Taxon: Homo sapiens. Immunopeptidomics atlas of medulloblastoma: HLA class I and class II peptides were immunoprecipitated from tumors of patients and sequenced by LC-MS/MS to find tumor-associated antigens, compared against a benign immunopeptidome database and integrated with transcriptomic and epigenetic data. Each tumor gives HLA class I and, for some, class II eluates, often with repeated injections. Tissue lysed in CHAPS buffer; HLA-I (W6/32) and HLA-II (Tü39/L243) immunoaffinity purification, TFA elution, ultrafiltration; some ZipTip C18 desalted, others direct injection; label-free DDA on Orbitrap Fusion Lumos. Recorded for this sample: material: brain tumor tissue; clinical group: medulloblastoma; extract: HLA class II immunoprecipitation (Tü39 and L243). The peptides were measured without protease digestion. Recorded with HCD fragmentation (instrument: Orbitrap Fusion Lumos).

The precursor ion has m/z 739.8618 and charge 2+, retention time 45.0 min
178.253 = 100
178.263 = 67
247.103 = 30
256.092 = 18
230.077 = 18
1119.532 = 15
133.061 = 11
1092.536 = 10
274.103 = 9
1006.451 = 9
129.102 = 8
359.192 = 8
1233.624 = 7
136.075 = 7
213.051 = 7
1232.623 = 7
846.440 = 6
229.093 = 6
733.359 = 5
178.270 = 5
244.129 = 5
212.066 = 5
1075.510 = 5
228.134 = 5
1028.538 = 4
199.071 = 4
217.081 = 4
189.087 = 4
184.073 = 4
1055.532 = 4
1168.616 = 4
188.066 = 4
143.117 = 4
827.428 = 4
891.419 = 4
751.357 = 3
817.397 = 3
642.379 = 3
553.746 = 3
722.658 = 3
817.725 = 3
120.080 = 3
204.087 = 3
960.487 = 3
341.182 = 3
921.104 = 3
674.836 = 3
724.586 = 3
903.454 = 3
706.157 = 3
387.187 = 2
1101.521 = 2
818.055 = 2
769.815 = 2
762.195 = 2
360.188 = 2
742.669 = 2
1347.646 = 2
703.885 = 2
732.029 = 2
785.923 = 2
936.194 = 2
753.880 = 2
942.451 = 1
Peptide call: DTGIGM[Oxidation]TKADLINN
Certainty: very high, 99%
Theoretical neutral mass: 1477.7083 Da; Explained intensity: 40%; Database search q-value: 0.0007; Measured neutral mass: 1477.709 Da; Residues whose order the peaks leave open: D1-T2, G5-A9
Peak assignments: 133.061: y1, 189.087: a2, 199.071: b2-H2O, 217.081: b2, 228.134: int(GIG), 229.093: y2-H2O, 230.077: y2-NH3, 247.103: y2, 256.092: b3-H2O, 274.103: b3, 359.192: a4, 360.188: y3, 387.187: b4, 827.428: b9-CH4SO, 891.419: b9, 942.451: b10-CH4SO, 1006.451: b10, 1028.538: y10-CH4SO, 1055.532: b11-CH4SO, 1075.510: y10-NH3, 1092.536: y10, 1101.521: b11-H2O, 1119.532: b11, 1168.616: b12-CH4SO, 1232.623: b12, 1233.624: b12 13C